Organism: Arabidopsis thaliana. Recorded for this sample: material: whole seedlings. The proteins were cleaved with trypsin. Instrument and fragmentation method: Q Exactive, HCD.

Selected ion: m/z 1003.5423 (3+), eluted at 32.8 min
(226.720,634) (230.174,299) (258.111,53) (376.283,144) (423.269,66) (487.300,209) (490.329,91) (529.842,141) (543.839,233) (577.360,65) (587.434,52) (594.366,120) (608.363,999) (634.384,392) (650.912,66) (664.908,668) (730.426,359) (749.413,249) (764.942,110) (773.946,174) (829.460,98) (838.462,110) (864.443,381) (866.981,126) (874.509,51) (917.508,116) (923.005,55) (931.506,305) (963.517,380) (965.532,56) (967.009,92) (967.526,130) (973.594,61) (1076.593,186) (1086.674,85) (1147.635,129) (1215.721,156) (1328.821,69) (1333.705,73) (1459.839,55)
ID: [+229.1629]-K[+229.1629]EEQIEIMSEGEAIVDDGSNK[+229.1629] [weak] or [+229.1629]-K[+229.1629]EEQIELMSEGEAIVDDGSNK[+229.1629] [weak]
Measured neutral mass: 3007.605 Da
Peak annotations, taking the likeliest candidate:
* 376.283 = y1
* 490.329 = y2
* 577.360 = y3
* 634.384 = y4
* 749.413 = y5
* 864.443 = y6
* 963.517 = y7
* 1076.593 = y8
* 1147.635 = y9
* 1333.705 = y11
* 587.434 = b1
* 423.269 = b3++
* 973.594 = b4
* 487.300 = b4++
* 1086.674 = b5
* 543.839 = b5++
* 1215.721 = b6
* 608.363 = b6++
* 1328.821 = b7
* 664.908 = b7++
* 1459.839 = b8
* 730.426 = b8++
* 773.946 = b9++
* 838.462 = b10++
* 866.981 = b11++
* 931.506 = b12++
* 967.009 = b13++
* 764.942 = b9-H2O++
* 829.460 = b10-H2O++
* 258.111 = int(EQ)
* 230.174 = intact tag
* 967.526 = b13++ iso1